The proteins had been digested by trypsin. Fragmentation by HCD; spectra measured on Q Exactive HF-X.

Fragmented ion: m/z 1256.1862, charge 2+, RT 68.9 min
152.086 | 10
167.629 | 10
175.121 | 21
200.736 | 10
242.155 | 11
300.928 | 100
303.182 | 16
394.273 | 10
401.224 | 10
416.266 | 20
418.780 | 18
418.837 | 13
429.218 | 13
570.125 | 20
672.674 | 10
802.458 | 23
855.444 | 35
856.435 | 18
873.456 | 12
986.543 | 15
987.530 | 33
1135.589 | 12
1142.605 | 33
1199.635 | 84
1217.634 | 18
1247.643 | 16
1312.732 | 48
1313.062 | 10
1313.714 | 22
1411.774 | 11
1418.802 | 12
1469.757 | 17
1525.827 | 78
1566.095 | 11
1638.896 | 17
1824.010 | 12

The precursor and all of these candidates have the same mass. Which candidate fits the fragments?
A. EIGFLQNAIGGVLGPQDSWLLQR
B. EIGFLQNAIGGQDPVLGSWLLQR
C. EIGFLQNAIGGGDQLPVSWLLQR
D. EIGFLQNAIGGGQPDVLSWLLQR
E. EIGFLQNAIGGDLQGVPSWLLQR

A: EIGFLQNAIGGVLGPQDSWLLQR. The b and y ion matches total 13 for A, 10 for B, 10 for C, 10 for D and 10 for E.

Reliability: 0.99
Explained peaks: 175.121 -> y1; 303.182 -> y2; 416.266 -> y3; 802.458 -> y6; 1142.605 -> y9; 1411.774 -> y12; 1525.827 -> y14; 1638.896 -> y15; 1824.010 -> y17; 873.456 -> b8; 986.543 -> b9; 1199.635 -> b12; 1312.732 -> b13; 429.218 -> b4-H2O; 855.444 -> b8-H2O; 856.435 -> b8-NH3; 1247.643 -> precursor-NH3++